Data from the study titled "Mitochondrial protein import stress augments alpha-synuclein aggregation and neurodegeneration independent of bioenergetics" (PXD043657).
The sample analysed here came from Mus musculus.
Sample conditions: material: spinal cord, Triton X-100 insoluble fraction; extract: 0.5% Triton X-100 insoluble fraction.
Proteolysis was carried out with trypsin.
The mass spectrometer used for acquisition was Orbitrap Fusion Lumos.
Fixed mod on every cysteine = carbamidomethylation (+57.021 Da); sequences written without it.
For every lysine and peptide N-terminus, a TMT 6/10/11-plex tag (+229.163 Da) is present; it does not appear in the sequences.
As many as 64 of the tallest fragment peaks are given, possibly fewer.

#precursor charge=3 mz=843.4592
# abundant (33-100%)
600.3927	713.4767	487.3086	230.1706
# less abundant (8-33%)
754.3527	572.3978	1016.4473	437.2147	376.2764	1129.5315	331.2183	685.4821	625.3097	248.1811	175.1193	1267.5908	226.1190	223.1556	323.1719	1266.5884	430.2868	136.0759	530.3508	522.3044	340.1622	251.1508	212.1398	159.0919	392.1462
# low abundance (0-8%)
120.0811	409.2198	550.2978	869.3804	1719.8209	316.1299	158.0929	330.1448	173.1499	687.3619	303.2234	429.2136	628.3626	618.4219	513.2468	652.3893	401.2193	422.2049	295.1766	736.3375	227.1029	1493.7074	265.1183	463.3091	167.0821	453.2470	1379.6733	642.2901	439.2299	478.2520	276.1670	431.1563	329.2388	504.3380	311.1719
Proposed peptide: TVGLLPPQNIHIFDEWYTR
Chance of being right: 0.99
Chemical formula: C116[13C]4H179N28[15N]O31
Calculated monoisotopic mass: 2527.3426 Da
Precursor mass error: +5.2 ppm
Explained intensity: 83%
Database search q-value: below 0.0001
Protein: Collagen alpha-1(XII) chain (Col12a1, Q60847)
Position in protein: 2115-2133
Protein's organism: Mus musculus
Observed mass: 2527.356 Da
Stretches of unproven order: P6-Q8
Interpreted peaks:
120.0811 imm. F
136.0759 imm. Y
158.0929 y1-NH3
159.0919 imm. W
175.1193 y1
223.1556 internal IH-CO
226.1190 internal PQ
230.1706 whole tag
251.1508 internal IH
265.1183 internal YT
276.1670 y2
303.2234 a1
316.1299 internal EW
323.1719 internal PPQ
331.2183 b1
340.1622 internal PQN
392.1462 internal FDE
422.2049 y3-NH3
430.2868 b2
431.1563 internal DEW
437.2147 internal PPQN
439.2299 y3
453.2470 internal PQNI
487.3086 b3
513.2468 internal HIFD
550.2978 internal PPQNI
572.3978 a4
600.3927 b4
625.3097 y4
685.4821 a5
687.3619 internal PPQNIH
713.4767 b5
736.3375 y5-H2O
754.3527 y5
869.3804 y6
1016.4473 y7
1129.5315 y8
1266.5884 y9
1267.5908 y9 M+1
1379.6733 y10
1493.7074 y11